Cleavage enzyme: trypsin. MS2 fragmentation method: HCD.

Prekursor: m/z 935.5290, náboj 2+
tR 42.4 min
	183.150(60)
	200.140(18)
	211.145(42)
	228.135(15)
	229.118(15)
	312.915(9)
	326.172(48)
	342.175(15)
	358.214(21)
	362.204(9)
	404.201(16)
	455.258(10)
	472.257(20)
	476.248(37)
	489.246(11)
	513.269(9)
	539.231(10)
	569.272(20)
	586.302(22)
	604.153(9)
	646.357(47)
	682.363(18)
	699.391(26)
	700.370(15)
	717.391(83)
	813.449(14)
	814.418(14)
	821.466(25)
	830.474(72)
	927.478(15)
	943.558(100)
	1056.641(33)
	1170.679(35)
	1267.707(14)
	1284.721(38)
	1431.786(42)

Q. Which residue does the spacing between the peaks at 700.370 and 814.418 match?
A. The residue matching the gap of 114.048 is asparagine (N), residue mass 114.043.

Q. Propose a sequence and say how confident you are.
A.
1. IDPLFNNIIIAGINSQK | very high

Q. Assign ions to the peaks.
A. 183.150 [internal PL-CO], 200.140 [internal NI-CO], 211.145 [internal PL], 228.135 [internal NI], 229.118 [b2], 326.172 [b3], 342.175 [internal NNI], 358.214 [internal PLF], 362.204 [y3], 455.258 [internal NNII], 472.257 [internal PLFN], 476.248 [y4], 489.246 [internal LFNN], 586.302 [internal PLFNN], 646.357 [y6], 682.363 [b6-H2O], 699.391 [y7-H2O], 700.370 [b6], 717.391 [y7], 813.449 [y8-NH3], 814.418 [b7], 821.466 [y15++], 830.474 [y8], 927.478 [b8], 943.558 [y9], 1056.641 [y10], 1170.679 [y11], 1267.707 [y12-NH3], 1284.721 [y12], 1431.786 [y13]